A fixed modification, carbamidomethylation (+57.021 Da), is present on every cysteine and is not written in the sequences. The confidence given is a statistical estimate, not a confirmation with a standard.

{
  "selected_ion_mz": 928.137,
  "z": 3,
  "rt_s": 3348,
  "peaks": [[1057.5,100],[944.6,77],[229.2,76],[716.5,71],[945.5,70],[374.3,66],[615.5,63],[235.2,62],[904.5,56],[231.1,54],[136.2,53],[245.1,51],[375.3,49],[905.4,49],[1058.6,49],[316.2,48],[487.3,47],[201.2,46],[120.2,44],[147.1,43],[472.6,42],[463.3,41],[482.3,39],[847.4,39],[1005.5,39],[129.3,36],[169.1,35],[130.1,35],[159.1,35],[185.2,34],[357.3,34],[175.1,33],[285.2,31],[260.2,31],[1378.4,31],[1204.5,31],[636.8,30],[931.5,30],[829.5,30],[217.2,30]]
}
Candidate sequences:
#1 DIPHPAIEALFTVDEETGMTGALNLK | 0.99
Matched intensity: 49% | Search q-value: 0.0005 | Observed mass: 2781.389 Da
Peak labels: imm. F (120.2), y_1+ (147.1), b_2+ (229.2), y_2+ (260.2), b_6++ (316.2), y_3+ (374.3), b_4+ (463.3), y_4+ (487.3), y_6+ (615.5), y_7+ (716.5), y_8-H2O+ (829.5), y_8+ (847.4), y_9+ (904.5), b_9+ (944.6), y_10+ (1005.5), b_10+ (1057.5), b_10+ 13C (1058.6)

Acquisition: The sample comes from Flavobacterium sp. 316. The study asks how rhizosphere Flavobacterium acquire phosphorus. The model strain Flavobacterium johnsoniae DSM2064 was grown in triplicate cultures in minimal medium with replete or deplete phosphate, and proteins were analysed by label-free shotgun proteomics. Sample conditions: strain: DSM2064 (UW101); treatment: phosphate replete; dose: 1.4 mM KH2PO4; medium: Minimal A medium with glucose. Digestion: trypsin. Instrument of acquisition: Orbitrap Fusion ETD. Fragments were measured at unit resolution, so match them within 0.5 m/z.